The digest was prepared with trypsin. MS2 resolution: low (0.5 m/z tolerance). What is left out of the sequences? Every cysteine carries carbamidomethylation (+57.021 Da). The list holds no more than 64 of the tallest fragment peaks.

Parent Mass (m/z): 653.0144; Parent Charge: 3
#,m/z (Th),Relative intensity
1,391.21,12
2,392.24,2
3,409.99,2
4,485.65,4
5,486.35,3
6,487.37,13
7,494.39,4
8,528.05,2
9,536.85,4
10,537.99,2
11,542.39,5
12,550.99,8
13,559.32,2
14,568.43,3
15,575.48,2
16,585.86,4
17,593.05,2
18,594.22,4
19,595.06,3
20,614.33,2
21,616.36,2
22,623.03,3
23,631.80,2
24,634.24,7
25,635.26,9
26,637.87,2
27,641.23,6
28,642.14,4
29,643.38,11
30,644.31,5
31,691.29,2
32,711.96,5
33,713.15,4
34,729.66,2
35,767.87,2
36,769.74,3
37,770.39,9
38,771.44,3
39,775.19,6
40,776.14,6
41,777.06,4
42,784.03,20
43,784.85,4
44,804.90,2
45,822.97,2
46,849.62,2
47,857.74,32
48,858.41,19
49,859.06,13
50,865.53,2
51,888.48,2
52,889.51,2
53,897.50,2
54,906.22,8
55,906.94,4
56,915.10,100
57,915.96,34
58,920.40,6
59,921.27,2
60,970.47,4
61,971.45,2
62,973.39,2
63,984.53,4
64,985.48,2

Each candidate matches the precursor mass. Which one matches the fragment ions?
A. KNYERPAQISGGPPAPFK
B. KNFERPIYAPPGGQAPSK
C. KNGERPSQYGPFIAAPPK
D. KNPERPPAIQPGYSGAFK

A

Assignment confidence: high
Peak labels:
391.21: y3
392.24: y3 iso1
550.99: b9^2
623.03: b11^2
711.96: y14^2
770.39: y8
784.03: b15^2
857.74: y16^2
915.10: y17^2